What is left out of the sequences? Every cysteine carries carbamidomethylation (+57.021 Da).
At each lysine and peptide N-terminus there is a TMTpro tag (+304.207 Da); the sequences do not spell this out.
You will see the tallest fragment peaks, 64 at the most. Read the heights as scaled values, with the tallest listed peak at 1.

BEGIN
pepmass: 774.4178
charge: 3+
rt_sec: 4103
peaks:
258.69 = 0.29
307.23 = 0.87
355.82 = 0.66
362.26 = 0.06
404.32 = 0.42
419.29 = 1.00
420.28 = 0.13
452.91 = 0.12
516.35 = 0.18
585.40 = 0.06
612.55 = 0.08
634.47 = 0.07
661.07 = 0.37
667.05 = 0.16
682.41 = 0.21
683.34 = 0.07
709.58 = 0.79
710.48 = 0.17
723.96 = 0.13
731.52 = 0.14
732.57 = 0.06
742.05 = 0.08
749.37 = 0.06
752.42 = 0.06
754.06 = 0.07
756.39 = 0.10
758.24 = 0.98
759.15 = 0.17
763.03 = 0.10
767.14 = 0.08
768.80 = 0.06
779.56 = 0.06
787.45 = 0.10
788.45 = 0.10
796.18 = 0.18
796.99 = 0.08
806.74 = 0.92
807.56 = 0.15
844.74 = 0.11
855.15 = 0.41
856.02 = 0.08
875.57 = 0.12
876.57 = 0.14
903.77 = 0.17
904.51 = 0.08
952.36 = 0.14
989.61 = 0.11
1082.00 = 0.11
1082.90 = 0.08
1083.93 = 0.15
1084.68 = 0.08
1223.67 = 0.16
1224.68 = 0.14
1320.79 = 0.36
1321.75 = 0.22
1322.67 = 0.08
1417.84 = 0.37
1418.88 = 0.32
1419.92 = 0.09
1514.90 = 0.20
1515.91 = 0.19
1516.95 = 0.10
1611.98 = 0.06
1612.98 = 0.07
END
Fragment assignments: 634.47 [y6], 731.52 [y7], 788.45 [y8], 875.57 [y9], 989.61 [y10], 1223.67 [y12], 612.55 [y12(2+)], 1320.79 [y13], 661.07 [y13(2+)], 1417.84 [y14], 709.58 [y14(2+)], 1514.90 [y15], 758.24 [y15(2+)], 1611.98 [y16], 806.74 [y16(2+)], 855.15 [y17(2+)], 903.77 [y18(2+)], 952.36 [y19(2+)], 362.26 [b1], 419.29 [b2], 516.35 [b3], 258.69 [b3(2+)], 307.23 [b4(2+)], 355.82 [b5(2+)], 404.32 [b6(2+)], 904.51 [b7], 452.91 [b7(2+)], 667.05 [b11(2+)], 723.96 [b12(2+)], 796.18 [b14(2+)], 844.74 [b15(2+)], 585.40 [a4], 779.56 [a6], 876.57 [a7], 768.80 [precursor-H2O(3+)], 420.28 [b2 13C], 732.57 [y7 13C], 1224.68 [y12 13C], 1321.75 [y13 13C], 1418.88 [y14 13C], 1612.98 [y16 13C]
Top hit: GGPPPPPPPPHNSGPPPPPAR (very high, 99%)
Formula: C101[13C]7H162N28[15N]2O27 | Calculated monoisotopic mass: 2320.2401 Da | Cleavages seen: 14 of 20 | Neutral mass: 2320.232 Da

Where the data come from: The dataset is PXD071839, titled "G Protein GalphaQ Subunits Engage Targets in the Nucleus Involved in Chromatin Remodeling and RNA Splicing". Taxonomy: Homo sapiens. The sample: strain: HEK293A; material: cells; extract: streptavidin pulldown of biotinylated proteins; multiplexed conditions: Galphaq(Q209L)-TurboID, Galphaq(wild type)-TurboID, TurboID-CaaX control. Digest: trypsin. Tandem mass spectra were obtained on Orbitrap Fusion by means of CID fragmentation. Fragment masses are of low resolution, good to about 0.5 m/z.